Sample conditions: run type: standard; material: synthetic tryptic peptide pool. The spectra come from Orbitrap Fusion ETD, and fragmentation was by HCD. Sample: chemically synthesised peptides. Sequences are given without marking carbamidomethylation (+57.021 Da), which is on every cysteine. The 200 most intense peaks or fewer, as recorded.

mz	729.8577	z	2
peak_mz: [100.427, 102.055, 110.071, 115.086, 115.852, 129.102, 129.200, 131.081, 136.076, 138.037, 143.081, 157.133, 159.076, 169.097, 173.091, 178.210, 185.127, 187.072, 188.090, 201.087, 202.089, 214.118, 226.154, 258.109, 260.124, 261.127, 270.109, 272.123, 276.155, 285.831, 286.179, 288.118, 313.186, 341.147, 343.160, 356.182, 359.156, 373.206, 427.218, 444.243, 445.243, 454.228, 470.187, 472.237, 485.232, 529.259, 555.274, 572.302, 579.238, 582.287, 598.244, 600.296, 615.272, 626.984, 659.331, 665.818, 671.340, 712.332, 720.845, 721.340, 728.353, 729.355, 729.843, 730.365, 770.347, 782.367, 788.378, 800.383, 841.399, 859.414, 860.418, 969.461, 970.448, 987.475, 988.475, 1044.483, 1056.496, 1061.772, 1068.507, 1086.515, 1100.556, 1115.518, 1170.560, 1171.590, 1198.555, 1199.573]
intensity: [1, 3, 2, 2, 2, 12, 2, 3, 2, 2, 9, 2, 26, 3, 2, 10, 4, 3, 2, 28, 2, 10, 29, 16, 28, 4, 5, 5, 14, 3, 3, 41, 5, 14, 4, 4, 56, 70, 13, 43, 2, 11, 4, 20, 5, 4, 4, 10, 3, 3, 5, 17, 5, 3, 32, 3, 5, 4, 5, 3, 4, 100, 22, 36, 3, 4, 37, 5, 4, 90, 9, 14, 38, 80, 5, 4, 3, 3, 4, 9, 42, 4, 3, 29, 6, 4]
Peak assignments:
E immonium	102.06
a2	131.08
internal AL-CO	157.13
b2	159.08
internal AP	169.10
internal EA-CO	173.09
internal AL	185.13
internal GE	187.07
internal EA	201.09
internal EA iso1	202.09
internal PK	226.15
internal GEA	258.11
a3	260.12
a3 iso1	261.13
b3-H2O	270.11
y2	276.16
b3	288.12
internal ALQ	313.19
b4-H2O	341.15
y3-NH3	356.18
b4	359.16
y3	373.21
y4-NH3	427.22
y4	444.24
y4 iso1	445.24
b5-H2O	454.23
b5	472.24
y9-H2O^2	485.23
y5-NH3	555.27
y5	572.30
b6-H2O	582.29
b6	600.30
y6	659.33
b7	671.34
p-H2O^2	720.85
p-H2O^2 iso1	721.34
b8-H2O	782.37
y7	788.38
b8	800.38
y8-H2O	841.40
y8	859.41
y8 iso1	860.42
y9-H2O	969.46
y9-NH3	970.45
y9	987.48
y9 iso1	988.48
b11-H2O	1068.51
b11	1086.52
y10	1100.56
y11	1171.59
Candidates:
- TGEALQAESQAPKE	0.99
Formula: C60H99N17O25 | Calculated monoisotopic mass: 1457.6998 Da | Precursor error: +0.7 ppm | Share of listed intensity explained: 76% | Precursor neutral mass: 1457.701 Da | Stretches of unproven order: T1-G2, K13-E14